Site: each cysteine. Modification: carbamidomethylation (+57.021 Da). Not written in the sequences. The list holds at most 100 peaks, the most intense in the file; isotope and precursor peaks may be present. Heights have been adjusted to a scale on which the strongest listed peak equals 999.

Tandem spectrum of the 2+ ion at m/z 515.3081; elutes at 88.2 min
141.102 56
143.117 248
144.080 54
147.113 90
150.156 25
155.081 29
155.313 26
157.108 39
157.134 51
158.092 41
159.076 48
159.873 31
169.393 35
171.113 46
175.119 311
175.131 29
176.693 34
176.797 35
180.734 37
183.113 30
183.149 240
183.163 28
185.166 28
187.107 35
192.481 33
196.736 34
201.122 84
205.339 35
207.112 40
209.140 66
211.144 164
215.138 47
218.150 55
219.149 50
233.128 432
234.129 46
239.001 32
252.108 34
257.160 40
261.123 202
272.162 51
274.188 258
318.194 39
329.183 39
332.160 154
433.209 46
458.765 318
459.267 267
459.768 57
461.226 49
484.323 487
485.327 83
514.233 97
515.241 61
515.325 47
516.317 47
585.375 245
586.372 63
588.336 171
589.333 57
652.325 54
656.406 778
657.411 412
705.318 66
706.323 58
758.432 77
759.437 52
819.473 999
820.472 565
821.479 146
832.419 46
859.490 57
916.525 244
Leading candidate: LPYATPLVR
How sure: almost certain, 99%
Close rivals: n/a
Modifications: none | Elemental formula: C49H80N12O12 | Precursor mass error: -0.2 ppm | Share of listed intensity explained: 71% | Cleavages seen: 7 of 8 | Source protein: PLD phosphodiesterase domain-containing protein (Bd1257, Q6MNJ6) | Species: Bdellovibrio bacteriovorus | Order not fixed by the main ion series: P6-L7
Matched peaks:
819.473 → y7
656.406 → y6
820.472 → y7 iso1
484.323 → y4
233.128 → int PY-CO
657.411 → y6 iso1
458.765 → y8(2+)
175.119 → y1
459.267 → y8(2+) iso1
274.188 → y2
585.375 → y5
916.525 → y8
183.149 → a2
261.123 → int PY
211.144 → b2
332.160 → int PYA
821.479 → y7 iso2
485.327 → y4 iso1
459.768 → y8(2+) iso2
234.129 → int PY-CO iso1
433.209 → int PYAT
158.092 → y1-NH3
257.160 → y2-NH3
157.108 → y1-H2O

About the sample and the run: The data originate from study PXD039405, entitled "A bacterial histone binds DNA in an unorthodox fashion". Recorded for this sample: organism: Bdellovibrio bacteriovorus; material: cells; extract: whole cell extract; method: Q Exactive, HCD, 120 min gradient. Proteins were digested with trypsin. Precursor fragmentation: HCD.